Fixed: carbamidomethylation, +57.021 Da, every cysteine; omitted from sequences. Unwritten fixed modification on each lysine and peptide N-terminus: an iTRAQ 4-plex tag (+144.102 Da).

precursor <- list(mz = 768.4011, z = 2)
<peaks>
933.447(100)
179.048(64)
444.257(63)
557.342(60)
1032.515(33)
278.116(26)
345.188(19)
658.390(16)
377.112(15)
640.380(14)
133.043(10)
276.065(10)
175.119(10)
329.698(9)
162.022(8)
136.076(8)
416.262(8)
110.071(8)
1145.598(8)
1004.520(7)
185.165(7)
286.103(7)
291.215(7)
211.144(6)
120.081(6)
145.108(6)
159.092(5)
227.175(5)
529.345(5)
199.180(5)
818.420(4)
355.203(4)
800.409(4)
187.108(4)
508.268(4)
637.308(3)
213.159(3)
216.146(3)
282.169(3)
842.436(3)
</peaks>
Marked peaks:
933.447  b7
179.048  y1
444.257  b3
557.342  b4
1032.515  b8
278.116  y2
345.188  b2
658.390  b5
377.112  int(TCD)
640.380  b5-H2O
133.043  Imm-C(cam)
276.065  int(CD)
416.262  a3
1145.598  b9
1004.520  a8
185.165  int(VI-CO)
145.108  intact tag
227.175  int(LL)
529.345  a4
199.180  int(LL-CO)
818.420  b6
800.409  b6-H2O
213.159  int(VI)
216.146  b1
Shortlist:
* AEVITCDVLLVC (99%)
Molecular formula: C63[13C]3H114N15[15N]O21S2
Calculated monoisotopic mass: 1534.7857 Da
Share of listed intensity explained: 84%
Bond coverage: 11 of 11
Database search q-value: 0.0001
Protein's organism: Mus musculus
Neutral mass: 1534.788 Da
Specificity: one end was not made by the enzyme
Residues the ladder does not order: none

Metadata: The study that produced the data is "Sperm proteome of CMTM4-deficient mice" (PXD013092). The specimen is from Mus musculus. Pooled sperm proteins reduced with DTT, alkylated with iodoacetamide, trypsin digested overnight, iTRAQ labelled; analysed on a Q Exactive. Sample conditions: material: sperm; itraq mix: Cmtm4 knockout and wild type. The proteins were cleaved with trypsin. Data were collected on Q Exactive.